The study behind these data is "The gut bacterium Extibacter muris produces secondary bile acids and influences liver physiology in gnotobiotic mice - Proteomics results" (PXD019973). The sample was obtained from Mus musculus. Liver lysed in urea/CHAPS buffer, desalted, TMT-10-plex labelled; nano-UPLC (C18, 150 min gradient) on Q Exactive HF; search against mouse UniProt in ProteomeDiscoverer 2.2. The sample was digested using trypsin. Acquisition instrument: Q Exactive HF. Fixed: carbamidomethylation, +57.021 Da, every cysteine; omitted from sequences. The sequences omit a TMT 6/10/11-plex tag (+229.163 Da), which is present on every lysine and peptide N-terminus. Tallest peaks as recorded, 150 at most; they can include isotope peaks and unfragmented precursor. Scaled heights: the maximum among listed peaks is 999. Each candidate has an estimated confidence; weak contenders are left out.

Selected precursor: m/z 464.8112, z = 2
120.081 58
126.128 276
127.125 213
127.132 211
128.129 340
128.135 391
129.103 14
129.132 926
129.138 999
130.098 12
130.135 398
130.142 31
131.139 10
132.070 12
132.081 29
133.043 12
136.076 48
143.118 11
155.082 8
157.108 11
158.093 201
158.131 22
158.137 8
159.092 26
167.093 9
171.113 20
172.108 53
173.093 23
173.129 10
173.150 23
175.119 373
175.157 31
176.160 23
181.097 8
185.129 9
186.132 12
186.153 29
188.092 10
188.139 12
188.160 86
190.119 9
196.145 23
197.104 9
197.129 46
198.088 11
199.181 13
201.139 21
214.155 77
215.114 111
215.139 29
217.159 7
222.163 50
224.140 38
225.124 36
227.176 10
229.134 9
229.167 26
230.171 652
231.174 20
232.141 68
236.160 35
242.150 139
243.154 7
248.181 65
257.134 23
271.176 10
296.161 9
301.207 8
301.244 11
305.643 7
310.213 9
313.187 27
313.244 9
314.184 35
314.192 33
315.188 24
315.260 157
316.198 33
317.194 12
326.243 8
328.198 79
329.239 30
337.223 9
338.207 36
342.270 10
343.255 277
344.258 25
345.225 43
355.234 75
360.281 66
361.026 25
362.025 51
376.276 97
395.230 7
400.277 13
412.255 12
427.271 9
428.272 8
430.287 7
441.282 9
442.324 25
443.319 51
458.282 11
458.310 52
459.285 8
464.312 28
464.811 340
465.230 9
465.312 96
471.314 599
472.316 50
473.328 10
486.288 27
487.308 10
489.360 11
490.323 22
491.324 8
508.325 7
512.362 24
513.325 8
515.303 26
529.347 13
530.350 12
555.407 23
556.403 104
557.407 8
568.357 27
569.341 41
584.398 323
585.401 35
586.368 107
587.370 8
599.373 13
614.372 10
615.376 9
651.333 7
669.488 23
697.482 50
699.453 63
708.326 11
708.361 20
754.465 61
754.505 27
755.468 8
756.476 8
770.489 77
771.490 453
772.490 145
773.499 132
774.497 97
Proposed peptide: LAGLIGR - uncertain / LAGLLGR - uncertain
I/L variants: identical fragment masses.
Observed mass: 927.608 Da
Marked peaks for the first candidate:
126.128: reporter ion
127.125: reporter ion
127.132: reporter ion
128.129: reporter ion
128.135: reporter ion
129.132: reporter ion
129.138: reporter ion
130.135: reporter ion
130.142: reporter ion
131.139: reporter ion
143.118: int. GL-CO
157.108: y1-H2O+
158.093: y1-NH3+
171.113: int. GL
175.119: y1+
199.181: int. LI-CO
215.114: y2-NH3+
227.176: int. LI
230.171: intact tag
231.174: intact tag M+1
232.141: y2+
242.150: int. AGL
243.154: int. AGL M+1
315.260: a1+
328.198: y3-NH3+
343.255: b1+
344.258: b1+ M+1
345.225: y3+
355.234: int. AGLI
441.282: y4-NH3+
443.319: a3+
458.310: y4+
464.811: parent++
465.312: parent++ M+1
471.314: b3+
472.316: b3+ M+1
556.403: a4+
557.407: a4+ M+1
569.341: y6-NH3+
584.398: b4+
585.401: b4+ M+1
586.368: y6+
587.370: y6+ M+1
669.488: a5+
697.482: b5+
754.505: b6+